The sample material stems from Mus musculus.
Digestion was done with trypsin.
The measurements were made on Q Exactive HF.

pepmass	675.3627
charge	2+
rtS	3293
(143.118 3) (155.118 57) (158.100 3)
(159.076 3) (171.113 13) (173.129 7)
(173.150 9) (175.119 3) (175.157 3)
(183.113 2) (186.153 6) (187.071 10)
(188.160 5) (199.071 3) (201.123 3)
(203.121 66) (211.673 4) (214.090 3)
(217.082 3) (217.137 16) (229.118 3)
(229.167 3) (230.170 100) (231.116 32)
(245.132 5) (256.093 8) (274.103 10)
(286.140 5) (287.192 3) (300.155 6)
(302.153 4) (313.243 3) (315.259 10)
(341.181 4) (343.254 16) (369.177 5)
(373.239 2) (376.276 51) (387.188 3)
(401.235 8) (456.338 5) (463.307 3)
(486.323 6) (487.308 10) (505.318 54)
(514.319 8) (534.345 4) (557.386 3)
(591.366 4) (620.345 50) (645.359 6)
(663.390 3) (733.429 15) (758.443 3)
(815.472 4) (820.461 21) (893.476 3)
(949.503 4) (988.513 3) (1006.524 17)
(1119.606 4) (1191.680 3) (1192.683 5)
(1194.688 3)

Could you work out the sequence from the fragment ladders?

The precursor is at m/z 675.3627, its charge is 2+, and its neutral mass is 1348.711 Da.

y series, read from the C-terminus, beginning at water plus a proton (19.018):
y1 376.276: +357.258 = K(+229.16)
y2 505.318: +129.042 = E
y3 620.345: +115.027 = D
y4 733.429: +113.084 = L/I
y5 820.461: +87.032 = S
y6 949.503: +129.042 = E
y7 1006.524: +57.021 = G
y8 1119.606: +113.082 = L/I
Between the last y ion and the whole peptide (MH+): 230.11 = a gap, perhaps M + V

From these steps alone: <gap 230.11>LGESLDEK[+229.1629]. Leu and Ile weigh the same, so both are written L.

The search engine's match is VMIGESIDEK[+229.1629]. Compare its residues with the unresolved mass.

Gap 230.11 -> VM (230.109)
Its calculated mass is 1348.711 Da, and the precursor gives 1348.711.

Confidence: secure
Fragment annotation: internal IG-CO at 143.118, internal GE-CO at 159.076, internal IG at 171.113, internal SI-CO at 173.129, internal SI-H2O at 183.113, internal GE at 187.071, internal ES-H2O at 199.071, internal SI at 201.123, a2 at 203.121, internal ES at 217.082, internal MI-CO at 217.137, internal ID at 229.118, tag ion at 230.170, b2 at 231.116, internal MI at 245.132, internal GES-H2O at 256.093, internal GES at 274.103, internal IGE at 300.155, internal MIG at 302.153, y1 at 376.276, internal IGES at 387.188, y2-H2O at 487.308, y2 at 505.318, y3 at 620.345, y4 at 733.429, y5 at 820.461, y6 at 949.503, y7-H2O at 988.513, y7 at 1006.524, y8 at 1119.606